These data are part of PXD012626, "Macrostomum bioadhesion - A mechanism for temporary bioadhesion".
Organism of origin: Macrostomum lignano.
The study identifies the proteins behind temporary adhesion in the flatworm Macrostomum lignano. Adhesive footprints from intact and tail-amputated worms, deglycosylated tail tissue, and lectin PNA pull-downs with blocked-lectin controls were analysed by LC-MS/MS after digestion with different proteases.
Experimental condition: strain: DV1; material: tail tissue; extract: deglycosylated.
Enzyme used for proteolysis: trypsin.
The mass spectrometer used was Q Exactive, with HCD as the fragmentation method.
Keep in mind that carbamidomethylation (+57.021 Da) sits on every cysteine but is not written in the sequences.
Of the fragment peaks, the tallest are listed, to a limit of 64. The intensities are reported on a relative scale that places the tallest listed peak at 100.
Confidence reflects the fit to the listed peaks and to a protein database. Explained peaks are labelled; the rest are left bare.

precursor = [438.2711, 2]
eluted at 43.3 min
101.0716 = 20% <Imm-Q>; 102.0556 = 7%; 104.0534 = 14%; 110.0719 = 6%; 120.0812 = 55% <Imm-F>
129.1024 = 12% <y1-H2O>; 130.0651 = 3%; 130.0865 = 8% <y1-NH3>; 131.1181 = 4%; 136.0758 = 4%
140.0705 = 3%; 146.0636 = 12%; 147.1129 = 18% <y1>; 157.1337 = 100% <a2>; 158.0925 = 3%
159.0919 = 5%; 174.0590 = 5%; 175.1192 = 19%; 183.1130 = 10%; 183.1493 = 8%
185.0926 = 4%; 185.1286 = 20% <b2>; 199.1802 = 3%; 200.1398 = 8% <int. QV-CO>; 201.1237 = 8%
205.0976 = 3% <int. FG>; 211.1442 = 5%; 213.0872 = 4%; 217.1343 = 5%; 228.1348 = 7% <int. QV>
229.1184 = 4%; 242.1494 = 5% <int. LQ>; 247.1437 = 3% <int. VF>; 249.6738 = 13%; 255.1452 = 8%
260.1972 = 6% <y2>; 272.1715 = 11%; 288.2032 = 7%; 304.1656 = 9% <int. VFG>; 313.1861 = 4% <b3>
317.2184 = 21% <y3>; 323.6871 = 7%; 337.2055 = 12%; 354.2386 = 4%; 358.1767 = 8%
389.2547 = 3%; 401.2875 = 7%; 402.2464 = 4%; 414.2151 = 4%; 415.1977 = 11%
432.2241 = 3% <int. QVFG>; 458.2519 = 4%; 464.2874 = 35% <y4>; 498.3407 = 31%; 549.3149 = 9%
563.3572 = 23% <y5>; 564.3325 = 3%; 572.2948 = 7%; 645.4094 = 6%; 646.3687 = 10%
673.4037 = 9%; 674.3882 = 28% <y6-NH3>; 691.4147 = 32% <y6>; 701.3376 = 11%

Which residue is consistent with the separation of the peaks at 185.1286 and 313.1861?
Peak-to-peak difference 128.0575; matches glutamine (Q), residue mass 128.0586.

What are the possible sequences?
  ALQVFGLK (confidence 99%)